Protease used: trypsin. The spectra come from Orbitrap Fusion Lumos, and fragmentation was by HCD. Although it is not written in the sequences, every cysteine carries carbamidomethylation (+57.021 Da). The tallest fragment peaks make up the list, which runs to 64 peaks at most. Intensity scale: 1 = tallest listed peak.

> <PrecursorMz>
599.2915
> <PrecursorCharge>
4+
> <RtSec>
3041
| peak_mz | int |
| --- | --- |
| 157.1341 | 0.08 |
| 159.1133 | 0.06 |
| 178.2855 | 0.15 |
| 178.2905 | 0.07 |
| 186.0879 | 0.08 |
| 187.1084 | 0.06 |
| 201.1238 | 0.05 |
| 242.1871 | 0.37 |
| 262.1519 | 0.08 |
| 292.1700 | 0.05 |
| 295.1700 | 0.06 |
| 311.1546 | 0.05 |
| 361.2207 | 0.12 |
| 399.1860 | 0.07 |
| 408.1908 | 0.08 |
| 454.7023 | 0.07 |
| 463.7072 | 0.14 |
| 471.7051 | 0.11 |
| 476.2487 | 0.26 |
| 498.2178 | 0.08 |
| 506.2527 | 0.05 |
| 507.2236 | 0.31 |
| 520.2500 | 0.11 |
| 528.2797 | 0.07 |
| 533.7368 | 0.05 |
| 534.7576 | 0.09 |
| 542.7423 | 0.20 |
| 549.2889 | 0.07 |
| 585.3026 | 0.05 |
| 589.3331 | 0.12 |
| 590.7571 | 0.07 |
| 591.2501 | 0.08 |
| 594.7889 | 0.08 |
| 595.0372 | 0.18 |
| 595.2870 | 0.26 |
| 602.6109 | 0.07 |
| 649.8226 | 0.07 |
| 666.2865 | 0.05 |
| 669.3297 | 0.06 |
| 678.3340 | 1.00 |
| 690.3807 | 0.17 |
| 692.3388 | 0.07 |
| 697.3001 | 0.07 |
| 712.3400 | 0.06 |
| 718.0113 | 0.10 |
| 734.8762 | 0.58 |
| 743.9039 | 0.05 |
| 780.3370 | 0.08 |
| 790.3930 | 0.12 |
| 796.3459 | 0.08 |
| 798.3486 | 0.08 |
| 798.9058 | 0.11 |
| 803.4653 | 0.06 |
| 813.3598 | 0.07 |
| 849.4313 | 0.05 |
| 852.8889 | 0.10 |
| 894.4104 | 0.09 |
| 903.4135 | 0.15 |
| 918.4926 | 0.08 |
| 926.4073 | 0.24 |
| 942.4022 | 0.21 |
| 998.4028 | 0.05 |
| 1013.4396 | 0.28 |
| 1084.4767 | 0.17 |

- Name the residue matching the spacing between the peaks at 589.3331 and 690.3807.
  Taking the difference yields 101.0476, in agreement with threonine (T), residue mass 101.0477.

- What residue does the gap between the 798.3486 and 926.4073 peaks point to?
  Taking the difference yields 128.0587, in agreement with glutamine (Q), residue mass 128.0586.

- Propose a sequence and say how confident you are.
  LEEHGMTQLGENHDITLDVSR, 99%

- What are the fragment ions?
  159.1133: int VS-CO; 187.1084: int VS; 262.1519: y2; 295.1700: y5++; 361.2207: y3; 454.7023: b8-H2O++; 463.7072: b8++; 476.2487: y4; 520.2500: b9++; 528.2797: y9++; 585.3026: y10++; 589.3331: y5; 594.7889: precursor-H2O++++; 595.0372: precursor-NH3++++; 595.2870: precursor-NH3++++ isotope; 602.6109: b16+++; 649.8226: y11++; 669.3297: y12-H2O++; 678.3340: y12++; 690.3807: y6; 697.3001: b6; 718.0113: y19+++; 734.8762: y13++; 780.3370: b7-H2O; 790.3930: y14-NH3++; 796.3459: b14++; 798.3486: b7; 798.9058: y14++; 803.4653: y7; 849.4313: y15++; 852.8889: b15++; 894.4104: b16-H2O++; 903.4135: b16++; 918.4926: y8; 926.4073: b8

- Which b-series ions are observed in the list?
  b6, b7, b8, b9, b14, b15 and b16.